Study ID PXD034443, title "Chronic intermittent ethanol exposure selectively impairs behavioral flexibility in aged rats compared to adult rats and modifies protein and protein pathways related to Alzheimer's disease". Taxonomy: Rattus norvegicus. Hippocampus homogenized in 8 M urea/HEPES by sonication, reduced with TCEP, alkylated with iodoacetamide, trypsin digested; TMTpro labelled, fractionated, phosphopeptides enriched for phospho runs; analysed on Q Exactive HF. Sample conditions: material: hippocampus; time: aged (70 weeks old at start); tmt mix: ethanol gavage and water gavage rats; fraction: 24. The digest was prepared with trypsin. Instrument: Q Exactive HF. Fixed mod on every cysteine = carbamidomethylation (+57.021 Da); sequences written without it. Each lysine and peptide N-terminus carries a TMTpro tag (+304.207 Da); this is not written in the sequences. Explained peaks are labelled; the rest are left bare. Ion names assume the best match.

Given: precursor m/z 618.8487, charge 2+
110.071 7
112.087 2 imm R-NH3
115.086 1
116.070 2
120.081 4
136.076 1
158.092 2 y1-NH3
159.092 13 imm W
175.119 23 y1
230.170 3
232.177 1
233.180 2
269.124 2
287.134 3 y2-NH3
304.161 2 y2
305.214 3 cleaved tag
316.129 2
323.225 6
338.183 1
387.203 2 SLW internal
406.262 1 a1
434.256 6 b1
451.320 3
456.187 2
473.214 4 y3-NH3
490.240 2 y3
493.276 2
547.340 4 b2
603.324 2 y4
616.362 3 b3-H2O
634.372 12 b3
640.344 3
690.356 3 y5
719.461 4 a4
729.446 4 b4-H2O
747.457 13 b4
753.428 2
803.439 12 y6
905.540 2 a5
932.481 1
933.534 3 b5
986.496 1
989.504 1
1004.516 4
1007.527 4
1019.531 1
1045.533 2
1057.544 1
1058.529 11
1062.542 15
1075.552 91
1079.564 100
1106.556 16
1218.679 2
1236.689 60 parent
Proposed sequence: EISLWER (0.90); alternatively ELSLWER (0.10)
Modifications: only the fixed ones
Elemental formula: C50[13C]7H90N12[15N]2O16
Precursor mass error: -0.5 ppm
Bonds covered: 6 of 6
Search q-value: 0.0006
Observed mass: 1235.683 Da